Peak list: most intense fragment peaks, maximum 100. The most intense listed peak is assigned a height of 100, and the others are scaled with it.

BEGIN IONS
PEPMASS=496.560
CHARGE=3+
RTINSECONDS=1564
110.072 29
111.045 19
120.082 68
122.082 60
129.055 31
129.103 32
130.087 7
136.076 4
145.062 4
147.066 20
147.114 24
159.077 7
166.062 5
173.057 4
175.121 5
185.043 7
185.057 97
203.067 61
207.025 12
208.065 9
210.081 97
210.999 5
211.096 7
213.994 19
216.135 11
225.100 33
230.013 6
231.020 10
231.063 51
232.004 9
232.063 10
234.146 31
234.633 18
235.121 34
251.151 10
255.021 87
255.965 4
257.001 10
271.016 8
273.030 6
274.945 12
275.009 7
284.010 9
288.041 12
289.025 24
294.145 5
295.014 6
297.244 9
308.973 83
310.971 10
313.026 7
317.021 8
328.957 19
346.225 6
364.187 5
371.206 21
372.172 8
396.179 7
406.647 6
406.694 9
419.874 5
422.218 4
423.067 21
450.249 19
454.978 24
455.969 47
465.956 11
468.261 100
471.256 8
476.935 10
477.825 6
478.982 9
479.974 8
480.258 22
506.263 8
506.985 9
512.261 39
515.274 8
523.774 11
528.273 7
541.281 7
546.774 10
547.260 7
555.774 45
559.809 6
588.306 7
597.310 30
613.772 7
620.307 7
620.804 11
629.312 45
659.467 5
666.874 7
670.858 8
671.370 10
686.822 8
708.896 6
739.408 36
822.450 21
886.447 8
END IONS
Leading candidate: DDFSHM[Oxidation]GTLPHSK
Reliability: 99%
Modified residues: oxidation on M6; Chemical formula: C63H94N18O22S; Matched intensity: 40%; Backbone bonds with an ion: 10 of 12; Organism: Homo sapiens; Observed mass: 1486.658 Da; Residues whose order the peaks leave open: G7-L9
Interpreted peaks:
  147.11 y1
  234.15 y2
  371.21 y3
  468.26 y4
  234.63 y4^2
  739.41 y7
  886.45 y8
  512.26 y9^2
  555.77 y10^2
  629.31 y11^2
  419.87 y11^3
  686.82 y12^2
  231.06 b2
  129.10 y1-H2O
  130.09 y1-NH3
  216.14 y2-H2O
  450.25 y4-H2O
  822.45 y8-CH4SO
  480.26 y9-CH4SO^2
  523.77 y10-CH4SO^2
  546.77 y10-H2O^2
  547.26 y10-NH3^2
  597.31 y11-CH4SO^2
  620.31 y11-H2O^2
  203.07 a2
  110.07 imm(H)
  120.08 imm(F)

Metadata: Origin (species): Homo sapiens. The technique used to fragment the peptides was HCD.